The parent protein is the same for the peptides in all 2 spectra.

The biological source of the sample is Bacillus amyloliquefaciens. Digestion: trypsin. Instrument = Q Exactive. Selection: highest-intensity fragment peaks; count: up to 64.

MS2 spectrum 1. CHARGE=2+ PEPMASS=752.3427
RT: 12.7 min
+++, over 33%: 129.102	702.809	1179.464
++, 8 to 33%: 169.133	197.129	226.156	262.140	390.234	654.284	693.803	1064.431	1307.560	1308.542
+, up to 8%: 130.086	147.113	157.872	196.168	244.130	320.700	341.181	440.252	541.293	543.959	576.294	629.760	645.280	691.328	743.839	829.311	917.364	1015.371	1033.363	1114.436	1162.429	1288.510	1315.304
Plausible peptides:
#1 VPKDEEDDADKDK, probability 99%
Labelled peaks:
129.102,y1-H2O
130.086,y1-NH3
147.113,y1
169.133,a2
197.129,b2
226.156,int PK
244.130,y2-H2O
262.140,y2
341.181,int PKD
390.234,y3
440.252,b4
576.294,y5
645.280,y11-H2O 2+
654.284,y11 2+
691.328,y6
693.803,y12-H2O 2+
702.809,y12 2+
1064.431,y9
1162.429,y10-NH3
1179.464,y10
1307.560,y11

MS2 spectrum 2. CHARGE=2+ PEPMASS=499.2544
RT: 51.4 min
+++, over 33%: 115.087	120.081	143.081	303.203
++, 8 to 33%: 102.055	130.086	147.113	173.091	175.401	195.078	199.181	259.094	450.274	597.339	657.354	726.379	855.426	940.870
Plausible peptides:
#1 AAEEFFGVK, probability 99%
Labelled peaks:
102.055,imm E
115.087,a2
120.081,imm F
130.086,y1-NH3
143.081,b2
147.113,y1
259.094,int EE
303.203,y3
450.274,y4
597.339,y5
726.379,y6
855.426,y7

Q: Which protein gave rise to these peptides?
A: PBP1A family penicillin-binding protein (PV946_01115, A0AAP3YC01).

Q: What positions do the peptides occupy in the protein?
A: AAEEFFGVK (211-219), VPKDEEDDADKDK (794-806).

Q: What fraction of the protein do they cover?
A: The peptides include 22 of the 927 residues of the protein (2%).